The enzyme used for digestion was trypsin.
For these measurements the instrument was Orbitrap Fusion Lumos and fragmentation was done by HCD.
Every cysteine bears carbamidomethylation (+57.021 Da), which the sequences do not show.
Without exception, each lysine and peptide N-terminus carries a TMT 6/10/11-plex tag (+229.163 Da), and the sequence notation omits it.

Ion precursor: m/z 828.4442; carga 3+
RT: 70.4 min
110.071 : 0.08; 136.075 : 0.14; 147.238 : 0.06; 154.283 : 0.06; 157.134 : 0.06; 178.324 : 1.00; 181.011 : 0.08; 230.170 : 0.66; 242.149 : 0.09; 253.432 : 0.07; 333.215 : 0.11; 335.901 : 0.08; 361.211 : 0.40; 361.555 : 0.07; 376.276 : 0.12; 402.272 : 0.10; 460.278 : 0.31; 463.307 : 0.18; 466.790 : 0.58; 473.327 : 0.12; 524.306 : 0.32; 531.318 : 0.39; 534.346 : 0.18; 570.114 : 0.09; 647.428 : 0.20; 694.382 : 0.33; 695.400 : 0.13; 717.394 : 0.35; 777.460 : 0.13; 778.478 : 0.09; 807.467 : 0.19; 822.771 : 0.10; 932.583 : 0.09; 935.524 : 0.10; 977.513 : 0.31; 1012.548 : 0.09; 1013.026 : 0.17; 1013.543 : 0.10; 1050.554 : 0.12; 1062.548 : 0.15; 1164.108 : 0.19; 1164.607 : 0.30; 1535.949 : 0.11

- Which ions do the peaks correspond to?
  136.075: imm. Y
230.170: whole tag
242.149: internal LQ
333.215: a(1)
361.211: b(1)
376.276: y(1)
402.272: y(5)(2+)
460.278: b(2)
463.307: y(2)
466.790: y(6)(2+)
524.306: y(7)(2+)
531.318: b(3)
534.346: y(3)
647.428: y(4)
694.382: b(4)
717.394: y(11)(2+)
807.467: b(5)
822.771: p-NH3(3+)
932.583: y(6)
935.524: b(6)
1050.554: b(7)

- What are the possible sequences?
  MVAYLQDSALDDERLASK - secure, 99%

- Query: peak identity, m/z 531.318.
  m/z 531.318 is b(3): the first 3 residues (MVA), charge 1+.